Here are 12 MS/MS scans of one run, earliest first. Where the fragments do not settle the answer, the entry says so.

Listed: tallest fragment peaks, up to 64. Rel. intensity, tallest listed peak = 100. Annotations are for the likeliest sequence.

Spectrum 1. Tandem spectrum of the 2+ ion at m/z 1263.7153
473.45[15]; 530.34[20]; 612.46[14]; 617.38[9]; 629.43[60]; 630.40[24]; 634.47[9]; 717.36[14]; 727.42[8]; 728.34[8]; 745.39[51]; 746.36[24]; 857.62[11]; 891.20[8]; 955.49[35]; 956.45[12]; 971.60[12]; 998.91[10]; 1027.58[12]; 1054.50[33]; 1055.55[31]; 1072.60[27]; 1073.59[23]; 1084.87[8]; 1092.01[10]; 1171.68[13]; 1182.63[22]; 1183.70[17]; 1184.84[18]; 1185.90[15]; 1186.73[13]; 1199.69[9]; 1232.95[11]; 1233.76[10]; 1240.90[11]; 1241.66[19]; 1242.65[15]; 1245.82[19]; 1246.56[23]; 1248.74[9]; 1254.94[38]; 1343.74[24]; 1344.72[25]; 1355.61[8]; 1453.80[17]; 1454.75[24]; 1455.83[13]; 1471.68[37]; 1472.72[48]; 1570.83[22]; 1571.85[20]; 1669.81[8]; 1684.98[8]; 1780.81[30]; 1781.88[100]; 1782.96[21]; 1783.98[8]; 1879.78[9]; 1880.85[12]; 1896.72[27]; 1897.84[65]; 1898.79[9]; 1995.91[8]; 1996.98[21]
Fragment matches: 530.34 -> b3; 612.46 -> y3-NH3; 617.38 -> b4; 629.43 -> y3; 630.40 -> y3 13C; 717.36 -> a5; 728.34 -> b5-NH3; 745.39 -> b5; 746.36 -> b5 13C; 857.62 -> y5; 955.49 -> b7; 956.45 -> b7 13C; 971.60 -> y6; 1027.58 -> b17²⁺; 1054.50 -> b8; 1072.60 -> y7; 1092.01 -> y18²⁺; 1171.68 -> y8; 1242.65 -> y9; 1254.94 -> precursor-H2O²⁺; 1343.74 -> y10; 1344.72 -> y10 13C; 1355.61 -> b11; 1454.75 -> b12; 1455.83 -> b12 13C; 1472.72 -> y11; 1571.85 -> y12; 1669.81 -> b14; 1684.98 -> y13; 1781.88 -> y14; 1880.85 -> b16-NH3; 1897.84 -> b16; 1898.79 -> b16 13C; 1996.98 -> y16
Hits:
1. [TMT6plex]-NGESQPLVQ[Deamidated]TAVTNIDRPK[TMT6plex] | favoured
2. [TMT6plex]-NGESQPLVQTAVTNIDRPK[TMT6plex] at M+1 | outside chance
Deamidation and a 13C precursor both add about 1 Da.

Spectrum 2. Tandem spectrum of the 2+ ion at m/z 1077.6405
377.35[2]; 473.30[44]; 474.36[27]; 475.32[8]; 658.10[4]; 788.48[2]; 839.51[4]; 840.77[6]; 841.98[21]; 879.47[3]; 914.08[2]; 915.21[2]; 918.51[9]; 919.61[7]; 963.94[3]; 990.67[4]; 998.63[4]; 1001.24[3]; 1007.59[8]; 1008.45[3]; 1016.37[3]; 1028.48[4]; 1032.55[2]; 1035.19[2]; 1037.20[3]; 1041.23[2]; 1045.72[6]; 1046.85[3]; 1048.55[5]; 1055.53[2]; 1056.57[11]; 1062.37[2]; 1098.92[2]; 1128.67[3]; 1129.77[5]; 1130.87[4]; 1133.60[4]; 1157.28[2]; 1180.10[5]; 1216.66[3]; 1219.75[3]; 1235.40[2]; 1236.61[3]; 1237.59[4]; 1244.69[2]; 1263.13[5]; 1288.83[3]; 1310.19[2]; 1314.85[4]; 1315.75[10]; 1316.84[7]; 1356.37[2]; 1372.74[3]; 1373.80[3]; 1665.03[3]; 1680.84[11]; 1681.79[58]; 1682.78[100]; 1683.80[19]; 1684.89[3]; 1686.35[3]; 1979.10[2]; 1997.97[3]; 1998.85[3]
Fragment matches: 473.30 -> y2; 839.51 -> y6; 918.51 -> b4; 998.63 -> b5-NH3; 1007.59 -> y8-H2O; 1128.67 -> b6; 1314.85 -> b8; 1680.84 -> b12
Hits:
1. [TMT6plex]-LSMK[TMT6plex]PLGEGPPDPK[TMT6plex] at M+1 | uncertain

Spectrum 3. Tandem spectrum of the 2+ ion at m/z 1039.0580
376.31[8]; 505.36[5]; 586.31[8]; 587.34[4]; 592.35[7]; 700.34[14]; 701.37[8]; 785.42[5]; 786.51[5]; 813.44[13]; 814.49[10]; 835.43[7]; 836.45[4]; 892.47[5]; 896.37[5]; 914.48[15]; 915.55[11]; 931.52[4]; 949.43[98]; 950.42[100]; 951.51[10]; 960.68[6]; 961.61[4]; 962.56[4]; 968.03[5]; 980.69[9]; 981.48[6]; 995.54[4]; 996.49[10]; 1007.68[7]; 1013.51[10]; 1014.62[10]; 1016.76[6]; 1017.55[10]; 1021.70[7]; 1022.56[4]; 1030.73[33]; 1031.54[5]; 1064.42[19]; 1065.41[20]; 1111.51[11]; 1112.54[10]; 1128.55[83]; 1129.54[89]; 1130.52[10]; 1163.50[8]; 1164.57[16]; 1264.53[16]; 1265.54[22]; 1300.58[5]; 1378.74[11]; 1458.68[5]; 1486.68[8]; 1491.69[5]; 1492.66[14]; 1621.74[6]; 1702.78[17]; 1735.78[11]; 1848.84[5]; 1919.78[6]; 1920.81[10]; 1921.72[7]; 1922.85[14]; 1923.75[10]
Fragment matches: 376.31 -> y1; 505.36 -> y2; 586.31 -> b3; 592.35 -> y3; 700.34 -> b4; 701.37 -> b4 13C; 785.42 -> a5; 813.44 -> b5; 835.43 -> y5; 836.45 -> y5 13C; 892.47 -> y6; 896.37 -> b6-H2O; 914.48 -> b6; 915.55 -> b6 13C; 931.52 -> y7-H2O; 949.43 -> y7; 995.54 -> b7-H2O; 996.49 -> b7-NH3; 1013.51 -> b7; 1064.42 -> y8; 1111.51 -> b8-NH3; 1128.55 -> b8; 1163.50 -> y9; 1264.53 -> y10; 1491.69 -> y12
Hits:
1. [TMT6plex]-LNENLTVN[Deamidated]GGGWSEK[TMT6plex] | secure
Share of listed intensity explained: 41%

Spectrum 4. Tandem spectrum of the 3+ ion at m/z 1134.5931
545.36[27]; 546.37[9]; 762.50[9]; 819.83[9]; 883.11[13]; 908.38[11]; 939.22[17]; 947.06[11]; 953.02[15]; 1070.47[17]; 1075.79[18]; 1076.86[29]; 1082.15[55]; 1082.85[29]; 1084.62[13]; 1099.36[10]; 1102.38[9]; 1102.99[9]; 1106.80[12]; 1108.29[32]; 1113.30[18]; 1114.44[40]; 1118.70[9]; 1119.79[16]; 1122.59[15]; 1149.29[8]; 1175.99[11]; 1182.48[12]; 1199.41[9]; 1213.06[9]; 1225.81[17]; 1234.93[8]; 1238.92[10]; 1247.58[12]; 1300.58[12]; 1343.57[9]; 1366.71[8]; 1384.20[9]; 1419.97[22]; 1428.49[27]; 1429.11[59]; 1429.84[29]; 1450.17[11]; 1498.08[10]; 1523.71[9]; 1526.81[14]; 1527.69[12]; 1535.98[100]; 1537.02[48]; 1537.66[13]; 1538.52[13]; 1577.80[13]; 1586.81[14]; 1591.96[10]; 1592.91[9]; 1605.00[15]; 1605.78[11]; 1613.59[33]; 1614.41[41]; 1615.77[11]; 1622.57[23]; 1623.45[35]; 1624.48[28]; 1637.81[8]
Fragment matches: 545.36 -> b3; 546.37 -> b3 13C; 762.50 -> b9²⁺; 908.38 -> b6; 939.22 -> y17²⁺; 1182.48 -> y19²⁺; 1343.57 -> b20²⁺; 1428.49 -> y23²⁺; 1523.71 -> b9; 1613.59 -> b25²⁺
Hits:
1. [TMT6plex]-VTDYAEEK[TMT6plex]EIQSSNLETAMSVIGDRR at M+2 | uncertain
2. [TMT6plex]-VTDYAEEK[TMT6plex]EIQSSN[Deamidated]LETAMSVIGDRR at M+1 | outside chance
Deamidation and a 13C precursor both add about 1 Da.

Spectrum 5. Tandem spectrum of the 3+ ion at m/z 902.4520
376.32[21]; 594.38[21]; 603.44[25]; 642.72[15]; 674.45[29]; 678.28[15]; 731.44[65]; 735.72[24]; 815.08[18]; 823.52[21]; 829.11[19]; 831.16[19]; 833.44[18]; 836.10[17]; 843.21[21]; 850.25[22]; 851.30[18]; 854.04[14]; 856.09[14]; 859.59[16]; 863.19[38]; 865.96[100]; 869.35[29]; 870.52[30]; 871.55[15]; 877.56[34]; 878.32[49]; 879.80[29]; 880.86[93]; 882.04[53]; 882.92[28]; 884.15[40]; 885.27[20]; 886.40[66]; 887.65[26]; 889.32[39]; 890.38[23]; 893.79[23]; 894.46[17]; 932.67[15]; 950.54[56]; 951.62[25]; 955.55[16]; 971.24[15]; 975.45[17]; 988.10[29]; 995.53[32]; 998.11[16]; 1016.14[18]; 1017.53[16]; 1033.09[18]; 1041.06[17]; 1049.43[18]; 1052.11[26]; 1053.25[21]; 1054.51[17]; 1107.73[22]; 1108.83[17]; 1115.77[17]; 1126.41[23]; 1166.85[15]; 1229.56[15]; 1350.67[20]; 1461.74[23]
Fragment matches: 376.32 -> y1; 603.44 -> y3; 642.72 -> b9²⁺; 678.28 -> b10²⁺; 735.72 -> b11²⁺; 829.11 -> b13²⁺; 856.09 -> y14²⁺; 863.19 -> y5; 869.35 -> b14-H2O²⁺; 878.32 -> b14²⁺; 950.54 -> y6; 951.62 -> y6 13C; 995.53 -> b16²⁺ or b6; 1049.43 -> y7; 1052.11 -> b17²⁺; 1126.41 -> b7; 1350.67 -> y10
Hits:
1. [TMT6plex]-C[Nethylmaleimide]EHDGVMTGAN[Deamidated]GEVSFINIK[TMT6plex] | probable
Share of listed intensity explained: 26%

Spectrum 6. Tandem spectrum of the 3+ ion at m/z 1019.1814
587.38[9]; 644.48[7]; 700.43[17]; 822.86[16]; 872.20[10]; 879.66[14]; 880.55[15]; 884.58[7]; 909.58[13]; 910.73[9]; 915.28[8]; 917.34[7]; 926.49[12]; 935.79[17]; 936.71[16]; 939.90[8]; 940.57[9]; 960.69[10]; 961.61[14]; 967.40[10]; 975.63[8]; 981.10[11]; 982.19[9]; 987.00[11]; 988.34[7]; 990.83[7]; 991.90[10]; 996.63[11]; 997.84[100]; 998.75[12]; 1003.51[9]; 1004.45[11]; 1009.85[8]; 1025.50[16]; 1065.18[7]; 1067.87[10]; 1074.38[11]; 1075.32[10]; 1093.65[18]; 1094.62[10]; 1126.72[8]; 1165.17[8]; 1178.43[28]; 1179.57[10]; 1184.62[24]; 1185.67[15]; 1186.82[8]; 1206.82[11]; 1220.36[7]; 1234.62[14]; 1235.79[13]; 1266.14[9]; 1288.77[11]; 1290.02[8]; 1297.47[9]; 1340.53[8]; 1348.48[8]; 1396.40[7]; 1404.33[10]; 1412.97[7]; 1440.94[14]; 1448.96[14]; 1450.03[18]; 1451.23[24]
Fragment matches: 644.48 -> b4; 822.86 -> y12²⁺; 872.20 -> b12²⁺; 879.66 -> y13²⁺; 917.34 -> y5; 935.79 -> b13²⁺; 975.63 -> b14-H2O²⁺; 1184.62 -> y8; 1185.67 -> y8 13C; 1297.47 -> b8; 1340.53 -> b20²⁺; 1450.03 -> y10
Hits:
1. [TMT6plex]-AVEDM[Oxidation]YC[Nethylmaleimide]DNPPHQPVAIELWK[TMT6plex] at M+1 | secure
Share of listed intensity explained: 19%

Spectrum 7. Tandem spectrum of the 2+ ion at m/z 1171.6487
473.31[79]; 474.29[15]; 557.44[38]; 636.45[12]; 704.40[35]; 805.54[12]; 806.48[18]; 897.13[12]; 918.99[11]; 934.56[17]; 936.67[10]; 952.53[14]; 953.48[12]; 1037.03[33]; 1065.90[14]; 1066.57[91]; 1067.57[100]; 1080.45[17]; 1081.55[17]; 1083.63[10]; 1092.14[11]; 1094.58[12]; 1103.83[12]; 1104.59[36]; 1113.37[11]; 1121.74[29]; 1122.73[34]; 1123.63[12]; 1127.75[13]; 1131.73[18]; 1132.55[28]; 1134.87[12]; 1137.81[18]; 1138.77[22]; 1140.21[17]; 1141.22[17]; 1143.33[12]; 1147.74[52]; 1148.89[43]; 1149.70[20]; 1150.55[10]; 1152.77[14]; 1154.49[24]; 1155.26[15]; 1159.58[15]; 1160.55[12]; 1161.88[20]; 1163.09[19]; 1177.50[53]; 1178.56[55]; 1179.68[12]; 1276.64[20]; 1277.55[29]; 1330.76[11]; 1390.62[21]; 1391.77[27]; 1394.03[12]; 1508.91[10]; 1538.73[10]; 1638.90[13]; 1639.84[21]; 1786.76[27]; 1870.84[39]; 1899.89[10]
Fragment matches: 473.31 -> y2; 474.29 -> y2 13C; 557.44 -> b3; 636.45 -> y3; 704.40 -> b4; 805.54 -> b5; 934.56 -> b6-H2O; 952.53 -> b6; 1066.57 -> b7; 1080.45 -> y8; 1159.58 -> y9-H2O; 1177.50 -> y9; 1276.64 -> y10; 1390.62 -> y11; 1638.90 -> y13
Hits:
1. [TMT6plex]-TLLFTFNVPGSGNT[Formyl]YPK[TMT6plex] | favoured
2. [TMT6plex]-TLLFTFNVPGS[Formyl]GNTYPK[TMT6plex] | outside chance
The site of the modification is ambiguous.

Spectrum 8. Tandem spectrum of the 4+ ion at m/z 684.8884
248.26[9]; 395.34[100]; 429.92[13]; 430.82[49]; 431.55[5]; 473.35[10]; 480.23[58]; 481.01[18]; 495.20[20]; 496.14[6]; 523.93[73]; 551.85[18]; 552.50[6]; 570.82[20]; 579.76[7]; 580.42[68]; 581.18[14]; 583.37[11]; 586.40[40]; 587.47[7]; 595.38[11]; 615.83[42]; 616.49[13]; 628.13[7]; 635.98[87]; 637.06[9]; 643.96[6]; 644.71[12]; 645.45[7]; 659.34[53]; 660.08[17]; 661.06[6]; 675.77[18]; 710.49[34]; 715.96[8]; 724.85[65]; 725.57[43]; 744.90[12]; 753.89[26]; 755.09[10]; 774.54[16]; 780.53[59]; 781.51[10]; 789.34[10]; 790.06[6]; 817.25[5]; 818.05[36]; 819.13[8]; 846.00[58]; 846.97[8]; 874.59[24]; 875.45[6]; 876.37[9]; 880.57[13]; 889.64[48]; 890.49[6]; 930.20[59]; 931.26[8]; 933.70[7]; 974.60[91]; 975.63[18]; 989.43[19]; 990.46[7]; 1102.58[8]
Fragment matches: 429.92 -> y6²⁺; 551.85 -> b8²⁺; 595.38 -> b9²⁺; 710.49 -> b11²⁺; 744.90 -> b12-H2O²⁺; 753.89 -> b12²⁺; 780.53 -> b13-H2O²⁺; 789.34 -> b13²⁺; 817.25 -> y14²⁺; 846.00 -> b14²⁺; 876.37 -> b6; 880.57 -> b15-H2O²⁺; 889.64 -> b15²⁺; 930.20 -> y16²⁺; 974.60 -> b17²⁺; 989.43 -> b7; 990.46 -> b7 13C; 1102.58 -> b8
Hits:
1. [TMT6plex]-DSWNSGIISVMSALSVAPSK[TMT6plex]AR at M+2 | uncertain

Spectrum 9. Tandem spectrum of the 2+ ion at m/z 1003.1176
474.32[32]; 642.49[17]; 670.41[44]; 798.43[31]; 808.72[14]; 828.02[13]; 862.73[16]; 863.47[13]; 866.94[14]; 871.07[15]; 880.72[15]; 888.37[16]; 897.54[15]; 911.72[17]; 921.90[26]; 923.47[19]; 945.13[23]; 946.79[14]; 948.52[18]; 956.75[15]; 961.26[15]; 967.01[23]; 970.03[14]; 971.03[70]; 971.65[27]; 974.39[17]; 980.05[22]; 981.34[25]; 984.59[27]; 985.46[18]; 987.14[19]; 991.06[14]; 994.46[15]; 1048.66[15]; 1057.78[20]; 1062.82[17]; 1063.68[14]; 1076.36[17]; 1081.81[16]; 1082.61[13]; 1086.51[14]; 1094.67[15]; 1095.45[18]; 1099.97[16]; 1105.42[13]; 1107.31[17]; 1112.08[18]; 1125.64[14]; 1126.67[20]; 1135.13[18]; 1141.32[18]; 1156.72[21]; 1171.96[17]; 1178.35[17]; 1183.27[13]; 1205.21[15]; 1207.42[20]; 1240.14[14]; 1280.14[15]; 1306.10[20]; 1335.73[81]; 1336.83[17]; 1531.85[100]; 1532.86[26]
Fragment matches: 474.32 -> b2; 670.41 -> b4; 798.43 -> y5; 1094.67 -> b8; 1125.64 -> y8; 1335.73 -> y10; 1336.83 -> y10 13C; 1531.85 -> y12; 1532.86 -> y12 13C
Hits:
1. [TMT6plex]-MLPVPLLTIYSATK[TMT6plex] | uncertain

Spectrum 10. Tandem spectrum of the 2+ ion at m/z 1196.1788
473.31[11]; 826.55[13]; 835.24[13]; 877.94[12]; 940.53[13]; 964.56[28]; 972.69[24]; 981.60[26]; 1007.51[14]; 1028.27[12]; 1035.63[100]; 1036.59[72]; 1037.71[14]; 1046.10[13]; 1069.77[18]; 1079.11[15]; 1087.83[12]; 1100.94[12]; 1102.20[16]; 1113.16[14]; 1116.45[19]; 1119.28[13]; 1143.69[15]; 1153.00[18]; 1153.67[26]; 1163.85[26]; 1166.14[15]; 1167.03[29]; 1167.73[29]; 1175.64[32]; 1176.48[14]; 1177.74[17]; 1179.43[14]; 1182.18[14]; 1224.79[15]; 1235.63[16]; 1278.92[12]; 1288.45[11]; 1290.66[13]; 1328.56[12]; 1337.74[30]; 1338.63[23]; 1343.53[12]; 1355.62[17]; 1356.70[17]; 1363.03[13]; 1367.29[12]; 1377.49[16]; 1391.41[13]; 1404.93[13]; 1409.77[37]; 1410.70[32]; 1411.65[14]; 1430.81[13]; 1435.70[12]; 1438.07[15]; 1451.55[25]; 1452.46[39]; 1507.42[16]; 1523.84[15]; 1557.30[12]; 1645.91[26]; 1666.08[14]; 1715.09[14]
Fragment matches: 981.60 -> b6; 1035.63 -> y7; 1036.59 -> y7 13C; 1235.63 -> y9; 1337.74 -> b10-H2O; 1338.63 -> b10-H2O 13C; 1355.62 -> b10; 1356.70 -> b10 13C; 1409.77 -> y11; 1410.70 -> y11 13C; 1452.46 -> b11
Hits:
1. [TMT6plex]-SPLC[Nethylmaleimide]LLSSSLPLSSQFK[TMT6plex] at M+1 | uncertain

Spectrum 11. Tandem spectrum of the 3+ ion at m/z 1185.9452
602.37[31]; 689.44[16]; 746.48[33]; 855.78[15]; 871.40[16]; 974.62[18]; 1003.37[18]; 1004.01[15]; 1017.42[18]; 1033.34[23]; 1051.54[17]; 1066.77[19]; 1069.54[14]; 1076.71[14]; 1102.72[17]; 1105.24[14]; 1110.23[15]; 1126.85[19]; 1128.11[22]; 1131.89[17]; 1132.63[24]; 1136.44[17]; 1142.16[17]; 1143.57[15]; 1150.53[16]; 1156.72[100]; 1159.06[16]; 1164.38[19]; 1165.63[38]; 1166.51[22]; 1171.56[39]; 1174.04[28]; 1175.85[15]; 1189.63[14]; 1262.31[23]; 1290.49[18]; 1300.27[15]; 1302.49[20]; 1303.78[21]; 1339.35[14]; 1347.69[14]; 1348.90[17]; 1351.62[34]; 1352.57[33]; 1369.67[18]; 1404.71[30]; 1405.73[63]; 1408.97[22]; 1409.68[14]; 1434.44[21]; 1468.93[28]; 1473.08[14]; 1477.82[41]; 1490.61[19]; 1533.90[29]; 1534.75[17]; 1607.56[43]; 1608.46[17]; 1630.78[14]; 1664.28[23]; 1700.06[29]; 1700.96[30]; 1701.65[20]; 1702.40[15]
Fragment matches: 602.37 -> y3; 689.44 -> y4; 746.48 -> y5; 1102.72 -> y18²⁺; 1171.56 -> b9-H2O or y8-H2O; 1189.63 -> y8 or b9; 1303.78 -> b22-H2O²⁺; 1405.73 -> b23²⁺; 1409.68 -> b11; 1477.82 -> b25²⁺; 1533.90 -> y11-NH3; 1534.75 -> y11-NH3 13C
Hits:
1. [TMT6plex]-VPMN[Deamidated]GFAELYGSNGPQLFTIEQWGSPEK[TMT6plex] | uncertain
2. [TMT6plex]-VPMNGFAELYGSN[Deamidated]GPQLFTIEQWGSPEK[TMT6plex] | outside chance
3. [TMT6plex]-VPMNGFAELYGSNGPQLFTIEQWGSPEK[TMT6plex] at M+1 | outside chance

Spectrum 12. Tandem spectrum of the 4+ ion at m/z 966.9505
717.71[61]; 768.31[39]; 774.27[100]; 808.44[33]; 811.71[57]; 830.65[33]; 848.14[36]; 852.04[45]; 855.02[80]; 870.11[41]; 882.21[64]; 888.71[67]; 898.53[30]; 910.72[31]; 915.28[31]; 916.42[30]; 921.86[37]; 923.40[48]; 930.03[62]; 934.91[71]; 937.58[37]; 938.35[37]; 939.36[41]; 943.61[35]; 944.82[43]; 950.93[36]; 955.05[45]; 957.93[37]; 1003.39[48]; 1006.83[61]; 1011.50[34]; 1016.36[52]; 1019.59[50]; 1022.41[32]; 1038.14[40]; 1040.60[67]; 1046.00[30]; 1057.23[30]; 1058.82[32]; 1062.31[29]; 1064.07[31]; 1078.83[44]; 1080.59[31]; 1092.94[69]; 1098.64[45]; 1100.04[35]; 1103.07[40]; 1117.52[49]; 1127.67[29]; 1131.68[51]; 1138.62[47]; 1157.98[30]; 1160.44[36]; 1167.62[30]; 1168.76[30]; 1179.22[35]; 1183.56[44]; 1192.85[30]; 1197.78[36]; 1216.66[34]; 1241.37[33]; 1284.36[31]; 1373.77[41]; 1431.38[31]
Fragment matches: 808.44 -> y5; 830.65 -> b5; 923.40 -> y6; 1103.07 -> b17²⁺; 1183.56 -> y8
Hits:
1. [TMT6plex]-VQFILGTEDDDEEHIPHDLFTEMDELC[Nethylmaleimide]YR at M+1 | secure
Share of listed intensity explained: 7%

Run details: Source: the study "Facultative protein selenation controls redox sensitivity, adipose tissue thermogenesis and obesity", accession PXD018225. The biological material was derived from Mus musculus. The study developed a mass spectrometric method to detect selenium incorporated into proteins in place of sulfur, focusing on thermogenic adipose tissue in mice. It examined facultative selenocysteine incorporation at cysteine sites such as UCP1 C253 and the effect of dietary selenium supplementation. Proteolytic enzyme: trypsin. Fragmentation by CID; spectra measured on LTQ Orbitrap Velos. The fragment scans are low resolution (about ±0.5 m/z).